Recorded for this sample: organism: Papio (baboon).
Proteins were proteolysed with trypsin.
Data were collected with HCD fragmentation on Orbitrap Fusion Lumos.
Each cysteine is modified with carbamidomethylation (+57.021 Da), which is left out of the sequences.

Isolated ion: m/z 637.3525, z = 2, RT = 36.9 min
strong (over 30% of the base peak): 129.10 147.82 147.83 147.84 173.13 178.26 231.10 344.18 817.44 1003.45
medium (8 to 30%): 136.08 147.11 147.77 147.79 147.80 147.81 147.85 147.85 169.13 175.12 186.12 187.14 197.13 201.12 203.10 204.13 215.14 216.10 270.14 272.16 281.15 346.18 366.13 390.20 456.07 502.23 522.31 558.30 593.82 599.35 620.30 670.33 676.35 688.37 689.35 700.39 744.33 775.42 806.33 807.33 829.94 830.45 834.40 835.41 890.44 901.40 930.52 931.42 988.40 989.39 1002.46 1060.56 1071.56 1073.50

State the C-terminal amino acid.
The residue is lysine (K).

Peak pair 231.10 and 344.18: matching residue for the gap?
The difference is 113.08, which corresponds to leucine or isoleucine (L/I), residue mass 113.08.

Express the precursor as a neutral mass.
1272.690 Da, where the mass equals 2 times (m/z − 1.00728).

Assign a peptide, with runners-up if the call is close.
TELLKDAIGEGK
Probability: 99%

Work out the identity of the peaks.
129.10 is y1-H2O; 147.11 is y1; 186.12 is y2-H2O; 203.10 is a2; 204.13 is y2; 231.10 is b2; 344.18 is b3; 390.20 is y4; 522.31 is y10(2+); 689.35 is y7; 700.39 is b6; 817.44 is y8; 930.52 is y9

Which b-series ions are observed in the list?
b2, b3 and b6.

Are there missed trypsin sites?
Yes, 1; the enzyme did not cut after K5.